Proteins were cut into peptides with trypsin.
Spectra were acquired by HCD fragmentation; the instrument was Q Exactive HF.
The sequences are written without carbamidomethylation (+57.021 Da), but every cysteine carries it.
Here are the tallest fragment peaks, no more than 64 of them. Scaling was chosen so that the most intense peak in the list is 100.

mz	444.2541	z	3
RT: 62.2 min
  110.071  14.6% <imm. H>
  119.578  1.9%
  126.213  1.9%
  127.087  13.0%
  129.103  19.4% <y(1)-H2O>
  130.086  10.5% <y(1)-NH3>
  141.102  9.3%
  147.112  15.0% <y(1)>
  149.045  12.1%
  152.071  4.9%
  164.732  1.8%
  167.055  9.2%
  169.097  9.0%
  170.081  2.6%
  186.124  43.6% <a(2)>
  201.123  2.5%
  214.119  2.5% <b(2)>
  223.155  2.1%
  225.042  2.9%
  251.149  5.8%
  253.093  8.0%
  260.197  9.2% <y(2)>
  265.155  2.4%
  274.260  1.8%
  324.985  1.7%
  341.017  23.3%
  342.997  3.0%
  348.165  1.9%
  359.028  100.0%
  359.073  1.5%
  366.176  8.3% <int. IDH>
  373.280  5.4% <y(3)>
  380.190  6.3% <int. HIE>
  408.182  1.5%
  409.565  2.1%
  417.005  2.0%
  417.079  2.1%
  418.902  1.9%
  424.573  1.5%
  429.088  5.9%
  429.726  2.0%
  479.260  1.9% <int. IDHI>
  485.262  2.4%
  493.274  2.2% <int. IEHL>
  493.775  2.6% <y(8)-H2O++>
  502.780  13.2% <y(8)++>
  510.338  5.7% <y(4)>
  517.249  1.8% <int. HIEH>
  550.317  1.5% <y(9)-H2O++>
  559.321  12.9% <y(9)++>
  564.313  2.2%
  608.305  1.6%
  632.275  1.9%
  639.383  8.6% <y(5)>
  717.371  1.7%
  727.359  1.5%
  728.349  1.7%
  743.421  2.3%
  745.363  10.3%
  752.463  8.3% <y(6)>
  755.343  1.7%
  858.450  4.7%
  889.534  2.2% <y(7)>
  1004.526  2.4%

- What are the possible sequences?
  NVIDHIEHLLK
Match probability: 0.99

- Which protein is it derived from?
  Eukaryotic translation initiation factor 4G1, isoform B (eIF4G1, A8DZ29), residues 1768 to 1778.

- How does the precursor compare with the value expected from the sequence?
  That is an error of 0.0 ppm, since the calculated m/z is 444.2541.